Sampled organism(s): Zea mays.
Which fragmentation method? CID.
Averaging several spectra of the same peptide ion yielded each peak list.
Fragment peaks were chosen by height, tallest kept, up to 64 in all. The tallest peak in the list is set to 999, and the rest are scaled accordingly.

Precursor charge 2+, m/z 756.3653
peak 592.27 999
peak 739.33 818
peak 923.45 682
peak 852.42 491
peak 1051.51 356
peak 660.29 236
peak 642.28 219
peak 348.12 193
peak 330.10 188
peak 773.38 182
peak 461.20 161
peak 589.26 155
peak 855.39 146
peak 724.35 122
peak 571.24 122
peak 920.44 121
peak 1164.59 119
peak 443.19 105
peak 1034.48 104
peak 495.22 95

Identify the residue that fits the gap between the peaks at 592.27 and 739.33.
Observed difference: 147.06. Matching residue: phenylalanine (F). Residue mass: 147.07.

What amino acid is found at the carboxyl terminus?
Lysine [K].

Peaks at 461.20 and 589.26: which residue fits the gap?
The gap is 128.06, which matches glutamine (Q), residue mass 128.06.

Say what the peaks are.
y4+ at 495.22, y5+ at 592.27, y6+ at 739.33, y7+ at 852.42, y8+ at 923.45, y9+ at 1051.51, y10+ at 1164.59, b3+ at 348.12, b4+ at 461.20, b5+ at 589.26, b6+ at 660.29, b7+ at 773.38, b8+ at 920.44, y9-NH3+ at 1034.48, b3-H2O+ at 330.10, b4-H2O+ at 443.19, b5-H2O+ at 571.24, b6-H2O+ at 642.28

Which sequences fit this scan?
ESMLQALFPSC(+57.02)TK
Confidence in the match: confident, 99%

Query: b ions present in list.
b3, b4, b5, b6, b7 and b8.

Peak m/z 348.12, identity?
Assignment for m/z 348.12: b3+, i.e. the first 3 residues (ESM), charge 1+.